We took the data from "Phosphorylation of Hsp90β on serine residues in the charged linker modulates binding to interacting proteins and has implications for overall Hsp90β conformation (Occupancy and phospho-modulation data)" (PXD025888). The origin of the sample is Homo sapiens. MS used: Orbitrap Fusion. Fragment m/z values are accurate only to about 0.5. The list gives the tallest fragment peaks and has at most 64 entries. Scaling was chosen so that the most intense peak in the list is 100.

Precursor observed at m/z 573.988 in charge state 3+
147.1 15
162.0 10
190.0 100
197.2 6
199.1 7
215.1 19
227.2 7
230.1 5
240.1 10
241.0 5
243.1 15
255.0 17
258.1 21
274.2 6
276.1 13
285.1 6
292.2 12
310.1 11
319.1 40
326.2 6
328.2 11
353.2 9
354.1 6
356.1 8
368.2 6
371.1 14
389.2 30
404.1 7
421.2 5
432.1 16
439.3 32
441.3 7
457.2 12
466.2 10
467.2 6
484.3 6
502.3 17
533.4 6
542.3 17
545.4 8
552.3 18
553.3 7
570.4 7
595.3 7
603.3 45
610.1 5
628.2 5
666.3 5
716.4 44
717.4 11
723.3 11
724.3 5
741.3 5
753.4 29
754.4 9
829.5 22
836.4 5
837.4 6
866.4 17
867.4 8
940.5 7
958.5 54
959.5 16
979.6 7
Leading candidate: QEIIEQLLSNIFHK(+8)
Certainty: near certain, 99%
Modified residues: a heavy SILAC label on K14
Calculated monoisotopic mass: 1718.9447 Da
Share of listed intensity explained: 28%
Neutral mass: 1718.942 Da
Peaks accounted for: a2 (230.1), b2-H2O (240.1), b2 (258.1), y2-H2O (274.2), y2 (292.2), b3-H2O (353.2), b3 (371.1), y3-H2O (421.2), y3 (439.3), b4-H2O (466.2), b4 (484.3), y9-H2O^2+ (545.4), y4 (552.3), y4 M+1 (553.3), b5-H2O (595.3), y5 (666.3), b6 (741.3), y6 (753.4), y6 M+1 (754.4), b7-H2O (836.4), b7-NH3 (837.4), y7 (866.4), y7 M+1 (867.4), y8 (979.6)